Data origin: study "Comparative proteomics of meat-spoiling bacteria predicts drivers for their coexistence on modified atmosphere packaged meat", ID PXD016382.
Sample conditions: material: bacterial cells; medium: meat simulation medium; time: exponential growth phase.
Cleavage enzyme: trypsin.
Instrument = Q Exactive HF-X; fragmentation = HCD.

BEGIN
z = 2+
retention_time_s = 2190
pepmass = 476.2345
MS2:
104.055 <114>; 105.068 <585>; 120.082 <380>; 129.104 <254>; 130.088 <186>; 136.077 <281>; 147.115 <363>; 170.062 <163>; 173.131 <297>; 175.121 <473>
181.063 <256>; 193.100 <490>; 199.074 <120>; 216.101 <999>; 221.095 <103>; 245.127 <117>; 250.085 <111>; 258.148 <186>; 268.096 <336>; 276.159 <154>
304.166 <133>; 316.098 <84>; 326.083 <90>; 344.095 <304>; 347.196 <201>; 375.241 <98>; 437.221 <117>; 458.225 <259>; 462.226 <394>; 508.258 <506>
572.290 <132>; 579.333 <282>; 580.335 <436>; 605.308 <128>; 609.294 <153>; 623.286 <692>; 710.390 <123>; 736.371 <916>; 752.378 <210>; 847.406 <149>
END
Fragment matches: 175.121 is y1, 437.221 is y3, 508.258 is y4, 623.286 is y5, 736.371 is y6, 216.101 is b2, 847.406 is y7-17, 199.074 is b2-17, 120.082 is F immonium
Assignment: SQIDAFDR
Chance of being right: 99%
Elemental formula: C40H62N12O15; Calculated monoisotopic mass: 950.4458 Da